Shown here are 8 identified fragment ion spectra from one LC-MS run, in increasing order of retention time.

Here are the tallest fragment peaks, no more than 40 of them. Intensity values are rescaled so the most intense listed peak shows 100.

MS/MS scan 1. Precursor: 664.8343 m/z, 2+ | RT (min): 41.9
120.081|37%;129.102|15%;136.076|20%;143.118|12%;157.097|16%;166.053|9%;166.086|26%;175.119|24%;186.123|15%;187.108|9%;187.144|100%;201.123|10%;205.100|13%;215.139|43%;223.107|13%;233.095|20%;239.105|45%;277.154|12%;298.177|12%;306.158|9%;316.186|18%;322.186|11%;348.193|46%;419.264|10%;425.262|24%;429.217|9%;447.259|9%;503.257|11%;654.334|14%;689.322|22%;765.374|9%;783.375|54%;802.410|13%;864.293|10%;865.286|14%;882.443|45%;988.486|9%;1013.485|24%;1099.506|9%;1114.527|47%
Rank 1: TLTMVENDHIR - firm
Modified residues: none
Peak annotations:
175.119	y1
187.144	a2
205.100	internal TM-CO
215.139	b2
233.095	internal TM
298.177	b3-H2O
316.186	b3
425.262	y3
429.217	b4-H2O
654.334	y5
783.375	y6
882.443	y7
1013.485	y8
1114.527	y9

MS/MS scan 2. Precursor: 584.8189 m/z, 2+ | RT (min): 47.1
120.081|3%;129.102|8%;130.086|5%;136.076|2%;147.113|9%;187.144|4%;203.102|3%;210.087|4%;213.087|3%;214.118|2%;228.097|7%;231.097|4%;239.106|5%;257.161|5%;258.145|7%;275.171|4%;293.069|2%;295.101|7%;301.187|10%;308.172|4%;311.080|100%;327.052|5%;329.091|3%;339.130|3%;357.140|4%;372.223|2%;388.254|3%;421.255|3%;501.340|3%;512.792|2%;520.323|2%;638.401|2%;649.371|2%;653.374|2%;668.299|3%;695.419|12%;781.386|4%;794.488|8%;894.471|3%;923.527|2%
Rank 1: GSTEVGHLIQK - firm
Modified residues: none
Peak annotations:
129.102	y1-H2O
130.086	y1-NH3
147.113	y1
228.097	b3-H2O
257.161	y2-H2O
258.145	y2-NH3
275.171	y2
308.172	internal GHL
357.140	b4-H2O
388.254	y3
421.255	internal GHLI
501.340	y4
512.792	y9²⁺
638.401	y5
668.299	b7
695.419	y6
781.386	b8
794.488	y7
894.471	b9
923.527	y8

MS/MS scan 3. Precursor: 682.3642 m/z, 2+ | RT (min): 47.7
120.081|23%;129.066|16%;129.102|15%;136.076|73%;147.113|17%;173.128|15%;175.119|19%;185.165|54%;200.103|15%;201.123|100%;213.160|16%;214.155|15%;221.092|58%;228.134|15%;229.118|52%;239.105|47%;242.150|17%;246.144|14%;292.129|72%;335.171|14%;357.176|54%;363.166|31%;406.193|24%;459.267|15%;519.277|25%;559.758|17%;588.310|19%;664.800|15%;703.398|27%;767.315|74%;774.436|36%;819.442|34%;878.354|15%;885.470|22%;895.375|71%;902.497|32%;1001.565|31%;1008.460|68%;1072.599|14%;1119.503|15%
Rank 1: YGAAVQAAILSGDK - firm
Modified residues: none
Peak annotations:
129.102	y1-H2O
136.076	immonium Y
147.113	y1
200.103	internal GAA
221.092	b2
242.150	internal AAV
292.129	b3
335.171	a4
363.166	b4
406.193	y4
519.277	y5
703.398	y7
774.436	y8
885.470	y9-NH3
902.497	y9
1001.565	y10
1072.599	y11

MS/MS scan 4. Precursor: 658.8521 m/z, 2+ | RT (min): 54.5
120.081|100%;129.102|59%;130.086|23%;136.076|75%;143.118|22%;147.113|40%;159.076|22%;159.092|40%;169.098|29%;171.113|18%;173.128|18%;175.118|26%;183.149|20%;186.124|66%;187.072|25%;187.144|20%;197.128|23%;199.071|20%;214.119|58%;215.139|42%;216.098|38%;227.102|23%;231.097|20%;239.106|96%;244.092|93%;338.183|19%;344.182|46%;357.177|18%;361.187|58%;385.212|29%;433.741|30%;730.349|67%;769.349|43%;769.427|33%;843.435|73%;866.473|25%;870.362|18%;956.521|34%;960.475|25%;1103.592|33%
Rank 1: NVFIIGATNRPD - good
Modified residues: none
Peak annotations:
120.081	immonium F
186.124	a2
214.119	b2
231.097	y2
361.187	b3
730.349	y7
843.435	y8
956.521	y9
1103.592	y10

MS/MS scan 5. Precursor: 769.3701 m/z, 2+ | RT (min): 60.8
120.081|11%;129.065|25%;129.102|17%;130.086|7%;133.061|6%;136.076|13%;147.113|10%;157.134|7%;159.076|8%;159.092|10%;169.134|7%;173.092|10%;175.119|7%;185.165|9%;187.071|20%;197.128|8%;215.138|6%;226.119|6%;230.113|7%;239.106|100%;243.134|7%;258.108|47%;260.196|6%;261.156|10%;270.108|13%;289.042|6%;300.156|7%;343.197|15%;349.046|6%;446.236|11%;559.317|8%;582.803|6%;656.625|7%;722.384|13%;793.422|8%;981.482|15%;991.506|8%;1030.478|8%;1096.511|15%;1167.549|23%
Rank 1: AGEIADGMAYLNANK - firm
Modified residues: none
Peak annotations:
129.065	b2
129.102	y1-H2O
130.086	y1-NH3
136.076	immonium Y
147.113	y1
230.113	a3
258.108	b3
261.156	y2
300.156	internal GEI
446.236	y4
559.317	y5
722.384	y6
793.422	y7
981.482	y9
1096.511	y10
1167.549	y11

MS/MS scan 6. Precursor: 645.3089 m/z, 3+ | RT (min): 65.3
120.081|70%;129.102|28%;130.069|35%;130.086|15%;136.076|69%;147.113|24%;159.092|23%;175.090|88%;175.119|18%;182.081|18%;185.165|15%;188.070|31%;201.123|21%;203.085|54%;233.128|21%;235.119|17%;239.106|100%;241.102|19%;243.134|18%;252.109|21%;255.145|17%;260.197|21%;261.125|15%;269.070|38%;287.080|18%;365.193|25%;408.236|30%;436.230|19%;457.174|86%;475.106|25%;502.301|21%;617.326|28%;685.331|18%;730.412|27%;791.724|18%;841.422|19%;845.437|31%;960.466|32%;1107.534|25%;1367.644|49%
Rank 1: MALNHPYFN[Deamidated]DLDNQIK - firm
Modified residues: deamidation on N9
Peak annotations:
120.081	immonium F
129.102	y1-H2O
130.086	y1-NH3
136.076	immonium Y
147.113	y1
175.090	a2
203.085	b2
233.128	internal PY-CO
235.119	internal HP
252.109	internal NH
260.197	y2
261.125	internal PY
365.193	internal LNH
436.230	internal ALNH
502.301	y4
617.326	y5
730.412	y6
845.437	y7
960.466	y8
1107.534	y9
1367.644	y11

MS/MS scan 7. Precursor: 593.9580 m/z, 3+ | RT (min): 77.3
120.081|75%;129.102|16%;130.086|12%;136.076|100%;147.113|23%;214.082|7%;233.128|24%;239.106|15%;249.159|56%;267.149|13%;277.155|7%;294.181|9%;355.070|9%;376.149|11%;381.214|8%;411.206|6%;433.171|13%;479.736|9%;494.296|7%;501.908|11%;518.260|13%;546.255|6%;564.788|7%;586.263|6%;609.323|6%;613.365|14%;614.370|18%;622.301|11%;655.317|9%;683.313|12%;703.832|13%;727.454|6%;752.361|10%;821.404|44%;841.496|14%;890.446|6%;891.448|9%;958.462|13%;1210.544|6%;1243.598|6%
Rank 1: LYPYDGIHPDDLSFK - firm
Modified residues: none
Peak annotations:
120.081	immonium F
129.102	y1-H2O
130.086	y1-NH3
136.076	immonium Y
147.113	y1
249.159	a2
277.155	b2
294.181	y2
376.149	internal PYD
381.214	y3
411.206	y7²⁺
433.171	internal PYDG
479.736	y8²⁺
494.296	y4
501.908	y13³⁺
546.255	internal PYDGI
564.788	y10²⁺
609.323	y5
622.301	y11²⁺
683.313	internal PYDGIH
703.832	y12²⁺
752.361	y13²⁺
821.404	y7
958.462	y8
1243.598	y11

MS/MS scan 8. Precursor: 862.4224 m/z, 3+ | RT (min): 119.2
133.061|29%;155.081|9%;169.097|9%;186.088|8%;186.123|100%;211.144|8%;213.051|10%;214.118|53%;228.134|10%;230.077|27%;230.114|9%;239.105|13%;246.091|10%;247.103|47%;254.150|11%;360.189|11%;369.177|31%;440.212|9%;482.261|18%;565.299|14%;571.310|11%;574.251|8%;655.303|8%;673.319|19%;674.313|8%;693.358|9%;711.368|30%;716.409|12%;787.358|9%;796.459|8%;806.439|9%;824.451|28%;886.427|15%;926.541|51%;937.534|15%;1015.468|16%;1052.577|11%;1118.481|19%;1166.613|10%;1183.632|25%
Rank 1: NVSTGDVNVEMNAAPGVDLTQLLNN - good
Modified residues: none
Peak annotations:
133.061	y1
155.081	internal PG
169.097	internal AP
186.088	internal NA
186.123	a2
214.118	b2
228.134	internal LN
230.077	y2-NH3
230.114	internal TQ
246.091	internal MN
247.103	y2
254.150	internal PGV
360.189	y3
369.177	internal PGVD
482.261	internal PGVDL
574.251	b6
655.303	b7-H2O
673.319	b7
787.358	b8
886.427	b9
1015.468	b10
1166.613	y11-NH3
1183.632	y11

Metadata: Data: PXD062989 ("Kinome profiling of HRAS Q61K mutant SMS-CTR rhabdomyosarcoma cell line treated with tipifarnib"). The analysed material came from Homo sapiens. Cell lysates (1 mg protein) enriched on multiplexed kinase inhibitor beads, eluted, reduced/alkylated, trypsin digested, C18 desalted; 120-min nanoLC gradient on 25 cm EASY-Spray C18, Orbitrap Exploris 480 DDA HCD. Recorded for this sample: strain: SMS-CTR; material: rhabdomyosarcoma cell line; genotype: HRAS Q61K mutant; extract: multiplexed kinase inhibitor bead enrichment. The protease here was trypsin. For these spectra the fragmentation method was HCD.